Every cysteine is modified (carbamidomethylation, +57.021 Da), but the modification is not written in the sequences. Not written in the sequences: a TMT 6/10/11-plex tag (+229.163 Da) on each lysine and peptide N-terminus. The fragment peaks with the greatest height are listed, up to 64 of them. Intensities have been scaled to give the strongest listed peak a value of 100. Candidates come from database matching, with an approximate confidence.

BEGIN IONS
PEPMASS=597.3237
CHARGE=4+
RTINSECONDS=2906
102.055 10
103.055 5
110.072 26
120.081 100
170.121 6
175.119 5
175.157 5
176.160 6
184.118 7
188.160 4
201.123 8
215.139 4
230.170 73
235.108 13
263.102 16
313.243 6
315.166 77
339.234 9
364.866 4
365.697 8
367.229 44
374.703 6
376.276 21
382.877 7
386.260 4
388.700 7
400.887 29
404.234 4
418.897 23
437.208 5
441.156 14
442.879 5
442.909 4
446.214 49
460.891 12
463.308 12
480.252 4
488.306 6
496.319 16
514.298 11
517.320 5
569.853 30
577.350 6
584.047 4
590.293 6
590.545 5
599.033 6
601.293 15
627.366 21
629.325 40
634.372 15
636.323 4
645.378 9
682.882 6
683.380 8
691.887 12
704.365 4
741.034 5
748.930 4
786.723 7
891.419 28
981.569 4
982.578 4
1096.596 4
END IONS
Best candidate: HFDFDLEDFKGNSK
ID confidence: 99%
Modified residues: only the fixed ones; Error: +3.5 ppm; Cleavages seen: 13 of 13; Protein match: Nipped-B-like protein (Nipbl, Q6KCD5); Location: 2147-2160; Measured neutral mass: 2385.266 Da
Annotation:
* 120.081 = immonium F
* 315.166 = b3^2+
* 230.170 = whole tag
* 446.214 = b5^2+
* 367.229 = b1
* 629.325 = b3
* 569.853 = y6^2+
* 891.419 = b5
* 110.072 = immonium H
* 627.366 = y7^2+
* 376.276 = y1
* 263.102 = internal FD
* 496.319 = y5^2+
* 634.372 = y4
* 235.108 = internal FD-CO
* 691.887 = y8^2+
* 463.308 = y2
* 514.298 = b2
* 102.055 = immonium E
* 339.234 = a1
* 683.380 = y8-NH3^2+
* 388.700 = b4^2+
* 184.118 = b1^2+
* 682.882 = y8-H2O^2+
* 577.350 = y3
* 437.208 = b5-H2O^2+

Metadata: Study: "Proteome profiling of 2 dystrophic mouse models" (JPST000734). Sampled organism(s): Mus musculus. Recorded for this sample: strain: C57BL/6 background; material: tibialis anterior muscle; health: mixed: healthy and Duchenne muscular dystrophy models; multiplexed genotypes: wild type, mdx, mdx52 (3 mice each); fraction: IEF fraction 69. The proteins underwent trypsin digestion. The mass spectrometer used was Q Exactive, with HCD as the fragmentation method.